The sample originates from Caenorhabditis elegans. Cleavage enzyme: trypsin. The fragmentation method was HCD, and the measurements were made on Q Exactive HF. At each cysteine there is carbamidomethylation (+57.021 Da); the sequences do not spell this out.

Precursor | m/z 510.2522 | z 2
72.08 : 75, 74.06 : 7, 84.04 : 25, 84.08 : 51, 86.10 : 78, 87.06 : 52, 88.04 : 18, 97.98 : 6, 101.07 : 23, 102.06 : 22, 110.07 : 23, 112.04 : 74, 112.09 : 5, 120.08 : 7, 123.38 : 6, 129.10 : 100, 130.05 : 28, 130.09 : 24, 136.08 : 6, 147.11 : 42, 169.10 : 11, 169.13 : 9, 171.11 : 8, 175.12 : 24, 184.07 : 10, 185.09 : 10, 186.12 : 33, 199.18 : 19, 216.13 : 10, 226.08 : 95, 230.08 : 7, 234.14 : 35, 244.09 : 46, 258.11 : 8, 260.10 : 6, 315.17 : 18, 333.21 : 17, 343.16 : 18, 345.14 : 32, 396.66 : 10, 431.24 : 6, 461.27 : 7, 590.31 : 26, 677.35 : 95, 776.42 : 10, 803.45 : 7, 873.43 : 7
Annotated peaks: 129.10 y1-H2O, 226.08 b2-H2O, 677.35 y6, 72.08 imm V, 87.06 imm N, 84.08 imm K-NH3, 244.09 b2, 147.11 y1, 234.14 y2, 345.14 internal-SEQ, 130.05 b1, 590.31 y5, 84.04 imm E-H2O, 130.09 y1-NH3, 101.07 imm Q, 102.06 a1, 315.17 a3, 343.16 b3, 333.21 y3, 216.13 y2-H2O, 776.42 y7, 258.11 internal-EQ, 461.27 y4, 873.43 y8-NH3
Best match: [Acetyl]-SNVSEQVSK (almost certain)
Theoretical neutral mass: 1018.4931 Da
Precursor error: -3.2 ppm
Matched intensity: 69%
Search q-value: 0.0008
Species: Caenorhabditis elegans
Stretches of unproven order: none